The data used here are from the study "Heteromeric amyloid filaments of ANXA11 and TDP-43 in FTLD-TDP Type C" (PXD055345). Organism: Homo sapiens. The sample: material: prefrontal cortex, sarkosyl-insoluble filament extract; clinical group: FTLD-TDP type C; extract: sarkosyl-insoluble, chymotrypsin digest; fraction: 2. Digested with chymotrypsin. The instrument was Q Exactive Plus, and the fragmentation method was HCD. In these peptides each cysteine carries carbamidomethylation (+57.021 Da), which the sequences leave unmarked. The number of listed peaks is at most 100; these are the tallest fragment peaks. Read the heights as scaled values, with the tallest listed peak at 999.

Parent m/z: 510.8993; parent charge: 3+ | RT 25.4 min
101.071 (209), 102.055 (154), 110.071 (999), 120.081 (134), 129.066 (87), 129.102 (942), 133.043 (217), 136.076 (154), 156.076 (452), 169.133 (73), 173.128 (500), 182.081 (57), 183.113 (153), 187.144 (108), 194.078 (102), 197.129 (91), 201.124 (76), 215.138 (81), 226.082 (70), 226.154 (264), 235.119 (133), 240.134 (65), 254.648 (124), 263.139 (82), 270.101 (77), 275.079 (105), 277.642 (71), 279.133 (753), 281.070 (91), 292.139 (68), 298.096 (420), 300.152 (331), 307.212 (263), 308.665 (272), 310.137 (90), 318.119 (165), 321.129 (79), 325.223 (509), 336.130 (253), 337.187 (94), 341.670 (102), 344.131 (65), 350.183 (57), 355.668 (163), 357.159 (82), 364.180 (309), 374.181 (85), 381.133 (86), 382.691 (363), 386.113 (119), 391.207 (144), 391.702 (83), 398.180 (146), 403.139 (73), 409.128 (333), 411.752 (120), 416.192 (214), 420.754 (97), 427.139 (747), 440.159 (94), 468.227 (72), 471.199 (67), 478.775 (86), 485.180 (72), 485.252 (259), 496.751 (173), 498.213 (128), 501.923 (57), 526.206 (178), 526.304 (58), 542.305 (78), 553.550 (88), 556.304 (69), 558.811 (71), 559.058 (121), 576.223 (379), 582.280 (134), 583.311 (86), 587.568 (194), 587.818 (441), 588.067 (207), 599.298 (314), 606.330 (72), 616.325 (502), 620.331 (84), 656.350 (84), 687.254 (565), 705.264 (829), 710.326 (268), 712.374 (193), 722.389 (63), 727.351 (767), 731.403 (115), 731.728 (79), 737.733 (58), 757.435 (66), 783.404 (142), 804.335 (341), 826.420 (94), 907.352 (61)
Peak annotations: {"182.081": "y1 +Y", "279.133": "y2 +P", "416.192": "y3 +H", "576.223": "y4 +C", "705.264": "y5 +E", "804.335": "y6 +V", "226.154": "b2 +KP", "325.223": "b3 +V", "485.252": "b4 +C", "599.298": "b5 +N", "300.152": "b5 2+", "727.351": "b6 +Q", "364.180": "b6 2+", "826.420": "b7 +V", "398.180": "y3-H2O", "687.254": "y5-H2O", "344.131": "y5-H2O 2+", "307.212": "b3-H2O", "468.227": "b4-NH3", "710.326": "b6-NH3", "355.668": "b6-NH3 2+", "169.133": "internal-PV-CO", "197.129": "internal-PV", "235.119": "internal-HP", "270.101": "internal-CH-CO", "275.079": "internal-CN", "298.096": "internal-CH", "357.159": "internal-PVC", "403.139": "internal-CNQ", "409.128": "internal-ECH-H2O", "427.139": "internal-ECH", "471.199": "internal-PVCN", "526.206": "internal-VECH", "101.071": "imm(Q)", "102.055": "imm(E)", "110.071": "imm(H)", "133.043": "imm(C(cam))", "136.076": "imm(Y)"}
Proposed peptides: {"KPVCNQVECHPY": "very strong, 99%"}
Modifications: only the fixed ones; Chemical formula: C65H99N19O20S2; Theoretical neutral mass: 1529.6755 Da; Precursor mass error: +0.4 ppm; Bonds covered: 10 of 11; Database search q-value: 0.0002; Precursor neutral mass: 1529.676 Da; Order not shown by the fragments: K1-P2